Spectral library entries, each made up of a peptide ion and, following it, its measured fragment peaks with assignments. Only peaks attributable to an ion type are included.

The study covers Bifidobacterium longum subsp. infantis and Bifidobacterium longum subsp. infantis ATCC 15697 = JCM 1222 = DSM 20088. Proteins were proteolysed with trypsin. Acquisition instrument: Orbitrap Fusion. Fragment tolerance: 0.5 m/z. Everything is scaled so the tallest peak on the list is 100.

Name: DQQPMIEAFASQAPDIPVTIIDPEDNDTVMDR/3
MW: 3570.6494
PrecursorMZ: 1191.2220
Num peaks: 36
621.36 5 y5+
850.39 10 y7+
915.45 69 y16++
920.57 4 b17++
972.03 5 y17++
1060.49 13 b9+
1061.53 7 b9+ isotope
1068.03 10 b20-H2O++
1078.09 100 y19++
1113.57 27 y20++ or b10-H2O+
1131.53 17 b10+
1132.57 10 b10+ isotope
1133.59 13 b21++
1218.53 4 b11+
1221.09 7 y22++
1256.62 8 y23++
1306.61 70 y11+
1307.59 38 y11+ isotope
1328.73 8 b12-H2O+
1330.63 11 y24++
1346.62 31 b12+
1347.66 17 b12+ isotope
1365.84 6 y25++
1399.60 4 b13-H2O+
1400.68 16 b13-NH3+
1417.71 78 b13+
1419.69 47 y12+
1430.27 4 y26++
1532.80 5 y13+
1633.80 12 y14+
1634.79 5 y14+ isotope
1724.83 5 b16-H2O+
1742.89 38 b16+
1743.90 43 b16+ isotope
1829.90 6 y16+
1830.85 7 y16+ isotope
Probability correct: 99%

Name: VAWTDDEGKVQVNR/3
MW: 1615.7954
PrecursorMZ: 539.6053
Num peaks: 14
171.12 6 b2+
357.20 4 b3+
388.25 2 y3+
458.26 3 b4+
465.33 3 y8++
477.23 8 y12-H2O+++ or y12-NH3+++
482.94 39 y12+++
516.41 3 y4+
522.80 4 y9++
580.29 12 y10++
630.85 29 y11++
714.91 9 y12-H2O++
723.91 100 y12++
759.40 13 y13++
Probability correct: 99%

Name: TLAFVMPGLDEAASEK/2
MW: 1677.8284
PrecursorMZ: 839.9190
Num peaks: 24
286.19 3 b3+
415.22 2 b4-H2O+
433.33 4 b4+
504.36 2 a5+
514.30 12 b5-H2O+
532.36 12 b5+
533.22 2 b5+ isotope
634.35 2 y6+
635.45 3 a6+
645.38 20 b6-H2O+
663.36 28 b6+
697.37 3 y13++
732.91 6 y14++
749.50 3 y7+
750.37 1 y7+ isotope
760.46 3 b7+
919.53 5 y9+
920.44 1 y9+ isotope
1016.57 100 y10+
1017.55 37 y10+ isotope
1147.59 50 y11+
1246.70 20 y12+
1247.64 9 y12+ isotope
1393.64 4 y13+
Probability correct: 99%